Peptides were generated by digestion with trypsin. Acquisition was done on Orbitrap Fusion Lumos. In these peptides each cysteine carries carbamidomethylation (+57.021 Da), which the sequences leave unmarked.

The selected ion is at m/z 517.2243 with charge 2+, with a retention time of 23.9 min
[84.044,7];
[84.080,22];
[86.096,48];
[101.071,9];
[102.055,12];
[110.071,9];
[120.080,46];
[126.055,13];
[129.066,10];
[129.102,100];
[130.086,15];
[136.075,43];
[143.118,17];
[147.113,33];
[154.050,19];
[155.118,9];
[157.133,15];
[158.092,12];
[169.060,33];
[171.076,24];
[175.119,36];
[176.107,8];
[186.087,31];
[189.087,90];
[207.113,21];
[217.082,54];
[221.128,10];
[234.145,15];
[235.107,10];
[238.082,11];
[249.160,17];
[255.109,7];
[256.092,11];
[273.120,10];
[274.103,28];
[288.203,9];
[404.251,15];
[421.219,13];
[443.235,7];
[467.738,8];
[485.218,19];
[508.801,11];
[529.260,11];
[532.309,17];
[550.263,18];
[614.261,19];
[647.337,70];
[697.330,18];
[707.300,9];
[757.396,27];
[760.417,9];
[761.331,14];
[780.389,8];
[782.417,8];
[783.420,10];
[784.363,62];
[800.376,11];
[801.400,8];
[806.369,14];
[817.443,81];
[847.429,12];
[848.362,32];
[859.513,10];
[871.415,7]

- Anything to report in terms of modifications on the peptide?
  Yes. What should be reported: oxidation on M7.

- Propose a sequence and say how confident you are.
  GQSFEYM[Oxidation]R
Confidence in the match: almost certain

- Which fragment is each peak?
  84.04 -> imm(E-H2O) | 101.07 -> imm(Q) | 102.06 -> imm(E) | 120.08 -> imm(F) | 136.08 -> imm(Y) | 158.09 -> a2+ | 169.06 -> b2-NH3+ | 175.12 -> y1+ | 186.09 -> b2+ | 255.11 -> b3-H2O+ | 256.09 -> b3-NH3+ | 273.12 -> b3+ | 421.22 -> y3-CH4SO+ | 485.22 -> y3+ | 550.26 -> y4-CH4SO+ | 614.26 -> y4+ | 697.33 -> y5-CH4SO+ | 761.33 -> y5+ | 784.36 -> y6-CH4SO+ | 848.36 -> y6+

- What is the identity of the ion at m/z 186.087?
  Identity of m/z 186.087: b2+ - the first 2 residues (GQ), charge 1+.